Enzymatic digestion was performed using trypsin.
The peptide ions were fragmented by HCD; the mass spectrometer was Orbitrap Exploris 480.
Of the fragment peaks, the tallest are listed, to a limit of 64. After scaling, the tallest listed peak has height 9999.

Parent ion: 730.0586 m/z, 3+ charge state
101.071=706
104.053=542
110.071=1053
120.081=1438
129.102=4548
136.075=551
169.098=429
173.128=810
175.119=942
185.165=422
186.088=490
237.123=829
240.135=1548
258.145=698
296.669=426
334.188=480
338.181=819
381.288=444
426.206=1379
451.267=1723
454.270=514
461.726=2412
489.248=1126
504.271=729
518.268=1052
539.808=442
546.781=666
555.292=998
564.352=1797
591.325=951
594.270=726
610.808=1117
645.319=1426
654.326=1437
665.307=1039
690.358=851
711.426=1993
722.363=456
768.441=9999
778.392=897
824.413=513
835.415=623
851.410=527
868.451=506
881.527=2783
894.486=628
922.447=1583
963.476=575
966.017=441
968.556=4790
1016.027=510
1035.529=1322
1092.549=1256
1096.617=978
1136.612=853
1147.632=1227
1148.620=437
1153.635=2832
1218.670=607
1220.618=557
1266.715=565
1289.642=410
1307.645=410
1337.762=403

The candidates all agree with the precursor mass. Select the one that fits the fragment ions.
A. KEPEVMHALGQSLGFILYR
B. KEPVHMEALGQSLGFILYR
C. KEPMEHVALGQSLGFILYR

B
Matched b and y ions by option: 26 for A, 29 for B and 26 for C.

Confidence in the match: 99%
Marked peaks: 101.071 = immonium Q, 104.053 = immonium M, 110.071 = immonium H, 120.081 = immonium F, 136.075 = immonium Y, 169.098 = b3-H2O(2+), 175.119 = y1, 186.088 = int GQ, 240.135 = b2-H2O, 258.145 = b2, 334.188 = int PVH, 338.181 = y2, 426.206 = b7(2+), 451.267 = y3, 454.270 = b4, 461.726 = b8(2+), 518.268 = b9(2+), 539.808 = y9-H2O(2+), 546.781 = b10(2+), 564.352 = y4, 591.325 = b5, 594.270 = int PVHME, 610.808 = b11(2+), 645.319 = b12-H2O(2+), 654.326 = b12(2+), 665.307 = int PVHMEA, 711.426 = y5, 722.363 = b6, 768.441 = y6, 851.410 = b7, 881.527 = y7, 922.447 = b8, 966.017 = y17(2+), 968.556 = y8, 1035.529 = b9, 1092.549 = b10, 1096.617 = y9, 1136.612 = y10-NH3, 1153.635 = y10, 1220.618 = b11, 1266.715 = y11, 1289.642 = b12-H2O, 1307.645 = b12, 1337.762 = y12